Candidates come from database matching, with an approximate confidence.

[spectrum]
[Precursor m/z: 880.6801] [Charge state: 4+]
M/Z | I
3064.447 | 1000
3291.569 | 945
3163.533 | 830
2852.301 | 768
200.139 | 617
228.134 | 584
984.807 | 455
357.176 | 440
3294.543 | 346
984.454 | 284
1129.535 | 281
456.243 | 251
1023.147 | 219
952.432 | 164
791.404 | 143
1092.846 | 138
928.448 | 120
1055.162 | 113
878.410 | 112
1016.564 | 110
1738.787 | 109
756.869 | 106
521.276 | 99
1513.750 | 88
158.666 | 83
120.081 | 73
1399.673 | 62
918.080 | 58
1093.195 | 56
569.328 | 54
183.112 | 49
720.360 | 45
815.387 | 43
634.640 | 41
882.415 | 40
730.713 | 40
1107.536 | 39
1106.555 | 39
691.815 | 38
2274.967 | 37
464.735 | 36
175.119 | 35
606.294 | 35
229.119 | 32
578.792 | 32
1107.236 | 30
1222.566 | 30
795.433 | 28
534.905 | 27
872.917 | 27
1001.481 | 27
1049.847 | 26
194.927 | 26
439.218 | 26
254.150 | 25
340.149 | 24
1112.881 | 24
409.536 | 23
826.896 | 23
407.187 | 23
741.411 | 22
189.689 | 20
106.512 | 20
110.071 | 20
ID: NLEVIVTNGYDKDGFVQDIQN(+0.98)DIHASSSLNGR (leaning) or NLEVIVTNGYDKDGFVQDIQ(+0.98)NDIHASSSLNGR (doubtful)
The doubt is over which residue is modified.
Protein: Acyl-CoA-binding domain-containing protein 5 (ACBD5, Q5T8D3) | Location: 230-261 | Protein's organism: Homo sapiens
Annotated peaks (top candidate):
mz,ion
3064.447,y28
3163.533,y29
2852.301,y26
200.139,a2
228.134,b2
357.176,b3
984.454,y27+++
456.243,b4
791.404,y8
928.448,y9
1055.162,y29+++
878.410,y16++
1738.787,y16-NH3
756.869,y14++
521.276,y10++
120.081,immonium F
1399.673,y13
569.328,b5
720.360,y7
691.815,y13-NH3++
464.735,y9++
175.119,y1
229.119,int. EV
578.792,y11++
1001.481,y18++
439.218,b4-NH3
340.149,b3-NH3
110.071,immonium H

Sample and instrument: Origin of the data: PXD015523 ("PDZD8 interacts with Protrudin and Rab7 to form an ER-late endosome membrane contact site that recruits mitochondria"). The sample was sourced from Homo sapiens. The sample: strain: HCT116; material: cells; treatment: DSP crosslinking; extract: immunoprecipitation, on-bead tryptic digest. enzyme=trypsin. The spectra were recorded on Q Exactive Plus. Peaks come from MaxQuant's processed lists, in which most multiply charged fragments are given as 1+.